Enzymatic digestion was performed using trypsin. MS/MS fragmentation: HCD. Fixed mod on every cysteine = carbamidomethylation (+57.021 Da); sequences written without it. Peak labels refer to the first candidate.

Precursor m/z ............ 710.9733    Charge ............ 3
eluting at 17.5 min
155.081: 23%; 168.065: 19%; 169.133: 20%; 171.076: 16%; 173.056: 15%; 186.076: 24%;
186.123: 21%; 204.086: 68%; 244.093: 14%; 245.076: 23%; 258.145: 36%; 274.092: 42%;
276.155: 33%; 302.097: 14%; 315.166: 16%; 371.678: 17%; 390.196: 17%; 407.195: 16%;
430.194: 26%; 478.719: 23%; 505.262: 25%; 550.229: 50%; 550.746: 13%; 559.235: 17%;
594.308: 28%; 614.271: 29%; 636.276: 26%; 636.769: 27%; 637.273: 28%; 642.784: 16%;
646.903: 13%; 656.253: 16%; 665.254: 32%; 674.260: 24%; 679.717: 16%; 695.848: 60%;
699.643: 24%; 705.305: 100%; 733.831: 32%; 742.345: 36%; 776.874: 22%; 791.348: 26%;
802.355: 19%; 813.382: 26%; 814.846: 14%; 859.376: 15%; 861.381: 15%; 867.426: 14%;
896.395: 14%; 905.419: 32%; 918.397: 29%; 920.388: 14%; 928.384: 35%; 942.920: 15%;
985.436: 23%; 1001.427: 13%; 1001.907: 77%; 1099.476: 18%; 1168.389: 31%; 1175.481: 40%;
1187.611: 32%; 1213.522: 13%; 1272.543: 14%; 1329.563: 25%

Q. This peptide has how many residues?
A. It contains 19 residues.

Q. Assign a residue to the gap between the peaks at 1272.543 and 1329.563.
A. The interval measures 57.020 and matches glycine (G), residue mass 57.021.

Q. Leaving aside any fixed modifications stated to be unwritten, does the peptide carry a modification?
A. Yes - deamidation on N15.

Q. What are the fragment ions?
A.
155.081,internal GP
186.123,b2
244.093,internal NE
245.076,internal ED
258.145,y2-H2O
276.155,y2
302.097,internal GED
315.166,b3
390.196,y3
430.194,b4
478.719,b9++
550.229,y4
559.235,b5
636.769,y11++
637.273,y11++ iso1
656.253,b6-H2O
665.254,y5
674.260,b6
705.305,precursor-NH3+++
733.831,b14++
791.348,b15++
802.355,b7
859.376,b8
861.381,y7
918.397,y8
928.384,b17++
1001.907,y18++
1175.481,y10
1213.522,b11
1272.543,y11
1329.563,y12

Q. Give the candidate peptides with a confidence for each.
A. KGEDEDKGPPCGPVN[+0.9840]CNEK
Conf.: very high, 99%
Other possibilities: none